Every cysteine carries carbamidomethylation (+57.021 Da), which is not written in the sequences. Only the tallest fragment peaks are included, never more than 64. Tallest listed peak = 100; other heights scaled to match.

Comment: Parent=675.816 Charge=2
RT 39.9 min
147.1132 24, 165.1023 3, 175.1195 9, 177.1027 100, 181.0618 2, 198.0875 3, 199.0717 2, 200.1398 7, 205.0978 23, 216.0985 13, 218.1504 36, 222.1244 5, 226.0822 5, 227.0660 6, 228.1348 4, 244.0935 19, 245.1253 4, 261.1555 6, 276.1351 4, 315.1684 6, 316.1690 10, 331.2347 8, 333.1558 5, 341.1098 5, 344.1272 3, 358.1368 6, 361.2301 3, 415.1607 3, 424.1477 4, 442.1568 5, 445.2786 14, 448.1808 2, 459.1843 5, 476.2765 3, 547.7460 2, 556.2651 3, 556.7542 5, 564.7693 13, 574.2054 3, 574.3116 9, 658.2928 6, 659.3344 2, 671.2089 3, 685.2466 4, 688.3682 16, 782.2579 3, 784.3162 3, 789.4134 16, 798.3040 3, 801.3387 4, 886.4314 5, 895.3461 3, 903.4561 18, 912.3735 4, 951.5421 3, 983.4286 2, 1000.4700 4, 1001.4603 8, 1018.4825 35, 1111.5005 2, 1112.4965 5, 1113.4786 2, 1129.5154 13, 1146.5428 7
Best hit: GFQDNTNENIAK (confidence 0.90)
Modifications: none; Chemical formula: C56H87N17O22; Intensity explained: 72%; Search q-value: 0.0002; Protein's organism: Bombyx mori; Order taken from the database: G1-F2, N7-E8
What each peak is: 147.1132 (y1), 177.1027 (a2), 198.0875 (internal NT-H2O), 200.1398 (y2-H2O), 205.0978 (b2), 216.0985 (internal NT), 218.1504 (y2), 228.1348 (internal NI), 244.0935 (internal QD), 276.1351 (internal FQ), 331.2347 (y3), 333.1558 (b3), 358.1368 (internal QDN), 445.2786 (y4), 448.1808 (b4), 459.1843 (internal QDNT), 564.7693 (y10-H2O 2+), 688.3682 (y6), 789.4134 (y7), 886.4314 (y8-NH3), 903.4561 (y8), 1000.4700 (y9-H2O), 1001.4603 (y9-NH3), 1018.4825 (y9), 1129.5154 (y10-NH3), 1146.5428 (y10)

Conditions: In terms of species, the sample is from Bombyx mori. Recorded for this sample: material: whole animal; time: pupa, day 3 post-pupation; stage: pupa. The proteins were cleaved with trypsin. Instrument and fragmentation method: Orbitrap Exploris 480, HCD.